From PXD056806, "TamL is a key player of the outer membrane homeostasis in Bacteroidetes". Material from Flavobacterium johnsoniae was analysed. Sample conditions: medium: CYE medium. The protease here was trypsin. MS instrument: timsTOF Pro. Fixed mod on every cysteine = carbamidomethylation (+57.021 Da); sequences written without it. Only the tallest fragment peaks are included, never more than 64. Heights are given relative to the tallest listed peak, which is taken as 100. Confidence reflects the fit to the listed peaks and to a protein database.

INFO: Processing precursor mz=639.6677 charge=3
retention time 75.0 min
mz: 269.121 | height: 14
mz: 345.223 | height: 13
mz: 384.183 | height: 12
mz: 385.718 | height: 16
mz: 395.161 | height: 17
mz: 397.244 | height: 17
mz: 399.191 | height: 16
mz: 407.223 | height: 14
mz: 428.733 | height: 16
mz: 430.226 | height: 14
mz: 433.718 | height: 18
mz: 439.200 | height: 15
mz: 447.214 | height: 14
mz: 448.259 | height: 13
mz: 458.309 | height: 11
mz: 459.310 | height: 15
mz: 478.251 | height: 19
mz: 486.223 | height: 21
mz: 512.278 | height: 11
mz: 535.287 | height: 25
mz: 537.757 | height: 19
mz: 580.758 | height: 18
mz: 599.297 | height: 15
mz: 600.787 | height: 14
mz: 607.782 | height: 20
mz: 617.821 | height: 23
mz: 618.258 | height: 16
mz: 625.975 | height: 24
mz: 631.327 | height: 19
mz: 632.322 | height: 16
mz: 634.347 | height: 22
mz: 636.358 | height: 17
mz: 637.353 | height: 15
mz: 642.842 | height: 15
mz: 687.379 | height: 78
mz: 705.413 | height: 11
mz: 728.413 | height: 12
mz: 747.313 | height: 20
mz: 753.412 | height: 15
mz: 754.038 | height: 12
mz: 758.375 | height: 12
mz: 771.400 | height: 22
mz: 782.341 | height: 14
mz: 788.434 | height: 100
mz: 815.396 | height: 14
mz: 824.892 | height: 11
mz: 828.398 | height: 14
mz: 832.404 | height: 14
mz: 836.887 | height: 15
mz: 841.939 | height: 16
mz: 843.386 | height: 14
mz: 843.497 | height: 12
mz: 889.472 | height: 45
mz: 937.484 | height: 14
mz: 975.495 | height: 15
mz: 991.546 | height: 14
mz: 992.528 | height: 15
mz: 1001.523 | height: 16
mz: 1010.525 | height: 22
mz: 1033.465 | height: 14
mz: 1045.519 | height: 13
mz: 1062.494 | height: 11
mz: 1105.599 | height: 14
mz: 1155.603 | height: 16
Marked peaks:
* 345.223 = y3
* 458.309 = y4
* 687.379 = y6
* 788.434 = y7
* 889.472 = y8
* 486.223 = b4
* 599.297 = b5
* 771.400 = y7-NH3
* 385.718 = y7-H2O^2
* 1010.525 = b10-H2O
Peptide call: DIEQIGASLTTTNDILGR
Confidence in the match: highly likely, 90%
Also possible: -
Molecular formula: C80H137N23O31 | Matched intensity: 29% | Backbone bonds with an ion: 7 of 17 | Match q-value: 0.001 | Neutral mass: 1915.981 Da